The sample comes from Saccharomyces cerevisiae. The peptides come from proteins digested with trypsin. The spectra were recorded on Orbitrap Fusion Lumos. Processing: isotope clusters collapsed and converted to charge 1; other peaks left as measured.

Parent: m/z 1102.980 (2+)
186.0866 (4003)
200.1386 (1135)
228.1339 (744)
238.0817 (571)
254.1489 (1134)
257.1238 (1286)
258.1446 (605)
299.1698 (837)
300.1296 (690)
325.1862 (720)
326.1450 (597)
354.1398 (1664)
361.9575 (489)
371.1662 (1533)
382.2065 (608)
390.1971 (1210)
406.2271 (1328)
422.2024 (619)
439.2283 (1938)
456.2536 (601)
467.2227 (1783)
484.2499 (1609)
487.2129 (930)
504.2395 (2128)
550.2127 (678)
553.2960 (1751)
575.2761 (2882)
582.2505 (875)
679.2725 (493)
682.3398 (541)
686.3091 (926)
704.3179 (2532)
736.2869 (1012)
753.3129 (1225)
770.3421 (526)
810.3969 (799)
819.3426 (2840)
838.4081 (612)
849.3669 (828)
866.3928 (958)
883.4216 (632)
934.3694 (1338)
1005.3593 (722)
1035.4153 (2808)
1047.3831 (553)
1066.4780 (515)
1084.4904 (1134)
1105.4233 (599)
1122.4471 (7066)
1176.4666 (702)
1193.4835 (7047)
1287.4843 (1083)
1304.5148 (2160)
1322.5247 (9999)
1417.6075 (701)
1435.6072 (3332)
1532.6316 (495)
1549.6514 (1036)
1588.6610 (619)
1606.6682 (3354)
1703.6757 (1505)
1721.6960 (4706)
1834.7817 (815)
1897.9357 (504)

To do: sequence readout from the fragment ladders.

The precursor m/z of 1102.980 at charge 2+ translates to a neutral mass of 2203.945 Da.

The y ions, taken from the C-terminus, build up from water plus a proton (19.018):
y ion 390.1971: +371.1793 = a gap of unknown composition
y ion 504.2395: +114.0424 = N
y ion 575.2761: +71.0366 = A
y ion 704.3179: +129.0418 = E
y ion 819.3426: +115.0247 = D
y ion 934.3694: +115.0268 = D
y ion 1035.4153: +101.0459 = T
y ion 1122.4471: +87.0318 = S
y ion 1193.4835: +71.0364 = A
y ion 1322.5247: +129.0412 = E
y ion 1435.6072: +113.0825 = L/I
y ion 1549.6514: +114.0442 = N
y ion 1606.6682: +57.0168 = G
y ion 1721.6960: +115.0278 = D
y ion 1834.7817: +113.0857 = L/I
From the last y ion to the whole peptide (MH+): 370.17 = a gap of unknown composition

Start at 1.007 (a proton) and follow the b series from the N-terminus:
b2 186.0866: +185.0793 = possibly A + N, or G + Q
b3 257.1238: +71.0372 = A
b4 371.1662: +114.0424 = N
b5 484.2499: +113.0837 = L/I
b ion 770.3421: +286.0922 = a gap of unknown composition
b ion 883.4216: +113.0795 = L/I

Combined: [185.0793 Da]ANLDGNLEASTDDEAN[371.1793 Da]. These steps give only the mass of each gap. I and L are not distinguished.

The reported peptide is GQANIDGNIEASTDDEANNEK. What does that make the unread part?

The gap of 185.0793 is GQ, calculated 185.080.
The gap of 371.1793 is NEK, calculated 371.180.
Peptide mass: 2203.947 Da (calculated).

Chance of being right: 0.99
Fragment annotation:
| m/z | ion |
|---|---|
| 186.0866 | b2 |
| 200.1386 | internal NI-CO |
| 228.1339 | internal NI |
| 257.1238 | b3 |
| 258.1446 | y2-H2O |
| 299.1698 | internal ANI |
| 300.1296 | internal ANN |
| 354.1398 | b4-NH3 |
| 371.1662 | b4 |
| 390.1971 | y3 |
| 456.2536 | a5 |
| 467.2227 | b5-NH3 |
| 484.2499 | b5 |
| 487.2129 | y4-NH3 |
| 504.2395 | y4 |
| 575.2761 | y5 |
| 582.2505 | b6-NH3 |
| 686.3091 | y6-H2O |
| 704.3179 | y6 |
| 753.3129 | b8-NH3 |
| 770.3421 | b8 |
| 819.3426 | y7 |
| 866.3928 | b9-NH3 |
| 883.4216 | b9 |
| 934.3694 | y8 |
| 1035.4153 | y9 |
| 1066.4780 | b11-NH3 |
| 1105.4233 | y10-NH3 |
| 1122.4471 | y10 |
| 1176.4666 | y11-NH3 |
| 1193.4835 | y11 |
| 1304.5148 | y12-H2O |
| 1322.5247 | y12 |
| 1417.6075 | y13-H2O |
| 1435.6072 | y13 |
| 1532.6316 | y14-NH3 |
| 1549.6514 | y14 |
| 1588.6610 | y15-H2O |
| 1606.6682 | y15 |
| 1703.6757 | y16-H2O |
| 1721.6960 | y16 |
| 1834.7817 | y17 |